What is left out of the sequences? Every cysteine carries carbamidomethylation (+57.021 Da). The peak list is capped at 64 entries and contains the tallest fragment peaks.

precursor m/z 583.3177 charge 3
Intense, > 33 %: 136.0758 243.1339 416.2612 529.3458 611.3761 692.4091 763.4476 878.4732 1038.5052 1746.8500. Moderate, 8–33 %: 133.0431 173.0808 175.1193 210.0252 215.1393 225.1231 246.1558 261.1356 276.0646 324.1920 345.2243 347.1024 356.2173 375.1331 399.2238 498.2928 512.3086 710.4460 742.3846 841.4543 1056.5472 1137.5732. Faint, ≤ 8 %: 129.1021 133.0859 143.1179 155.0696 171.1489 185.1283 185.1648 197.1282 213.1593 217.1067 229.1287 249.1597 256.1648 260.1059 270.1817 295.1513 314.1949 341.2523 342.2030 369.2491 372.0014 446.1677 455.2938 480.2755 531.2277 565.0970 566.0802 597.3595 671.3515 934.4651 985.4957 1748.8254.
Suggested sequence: IELVGVVCDAYLAVAR [0.99]
Bonds covered: 13 of 15; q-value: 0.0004; Precursor neutral mass: 1746.931 Da
Fragment ions:
175.1193  y1
246.1558  y2
345.2243  y3
416.2612  y4
529.3458  y5
692.4091  y6
763.4476  y7
878.4732  y8
1038.5052  y9
1137.5732  y10
243.1339  b2
356.2173  b3
512.3086  b5
611.3761  b6
710.4460  b7
985.4957  b9
1056.5472  b10
229.1287  y2-NH3
225.1231  b2-H2O
215.1393  a2
185.1283  internal-LA
185.1648  internal-LV-CO
213.1593  internal-LV
256.1648  internal-VGV
260.1059  internal-VC
270.1817  internal-LVG
276.0646  internal-CD
324.1920  internal-ELV-H2O
342.2030  internal-ELV
347.1024  internal-CDA
369.2491  internal-LVGV
375.1331  internal-VCD
399.2238  internal-ELVG
446.1677  internal-VCDA
133.0431  imm(C(cam))
136.0758  imm(Y)

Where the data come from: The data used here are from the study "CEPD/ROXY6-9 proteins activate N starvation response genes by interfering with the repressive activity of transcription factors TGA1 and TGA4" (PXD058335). The sample originates from Arabidopsis thaliana. Sample conditions: strain: Col-0; material: root; treatment: biotin 150 µM, 1 h; extract: streptavidin pull-down of biotinylated proteins. The peptides come from proteins digested with trypsin. The mass spectrometer used for acquisition was Q Exactive HF. Charge deconvolution was applied to those fragments whose charge was readable.